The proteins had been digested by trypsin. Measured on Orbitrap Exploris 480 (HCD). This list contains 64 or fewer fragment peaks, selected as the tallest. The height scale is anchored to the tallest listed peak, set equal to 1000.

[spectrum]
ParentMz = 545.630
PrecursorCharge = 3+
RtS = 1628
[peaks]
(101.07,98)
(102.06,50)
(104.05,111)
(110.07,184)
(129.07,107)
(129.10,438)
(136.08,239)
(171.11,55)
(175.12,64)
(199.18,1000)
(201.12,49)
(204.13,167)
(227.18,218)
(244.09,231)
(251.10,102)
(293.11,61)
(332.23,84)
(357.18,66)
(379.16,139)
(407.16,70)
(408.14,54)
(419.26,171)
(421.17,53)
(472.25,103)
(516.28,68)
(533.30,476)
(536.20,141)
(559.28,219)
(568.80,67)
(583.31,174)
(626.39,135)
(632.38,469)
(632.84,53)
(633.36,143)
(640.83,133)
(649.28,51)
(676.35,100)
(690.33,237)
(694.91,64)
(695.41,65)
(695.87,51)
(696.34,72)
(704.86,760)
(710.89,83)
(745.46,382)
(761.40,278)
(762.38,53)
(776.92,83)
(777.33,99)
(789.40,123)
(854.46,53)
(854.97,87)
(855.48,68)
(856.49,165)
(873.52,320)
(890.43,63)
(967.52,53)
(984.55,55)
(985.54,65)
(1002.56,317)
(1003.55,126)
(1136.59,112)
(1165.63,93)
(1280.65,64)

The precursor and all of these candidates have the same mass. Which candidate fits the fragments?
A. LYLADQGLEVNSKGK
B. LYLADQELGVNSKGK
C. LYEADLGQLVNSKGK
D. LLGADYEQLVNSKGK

Choose D, LLGADYEQLVNSKGK. Matched b and y ion counts: 6 for A, 6 for B, 10 for C and 17 for D.

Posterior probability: 99%
Fragment matches:
101.07  immonium Q
102.06  immonium E
129.07  int. GA
129.10  y_1-H2O
136.08  immonium Y
171.11  int. LG
199.18  a_2
204.13  y_2
227.18  b_2
244.09  int. GAD
293.11  int. YE
332.23  y_3
357.18  int. LGAD
407.16  int. GADY
408.14  int. DYE
419.26  y_4
421.17  int. YEQ
516.28  y_5-NH3
533.30  y_5
536.20  int. DYEQ
583.31  y_10^2
632.38  y_6
640.83  y_11^2
676.35  y_12^2
704.86  y_13^2
745.46  y_7
761.40  y_14^2
856.49  y_8-NH3
873.52  y_8
890.43  b_8
984.55  y_9-H2O
985.54  y_9-NH3
1002.56  y_9
1165.63  y_10
1280.65  y_11
Apparently also in the isolation window: KDLIGVMGVKPIHVMSPAER, charge 4, m/z 545.05; its peaks: y_1 175.12, y_4 472.25, y_5 559.28, b_6 626.39, y_6 690.33, y_7 789.40, y_10 1136.59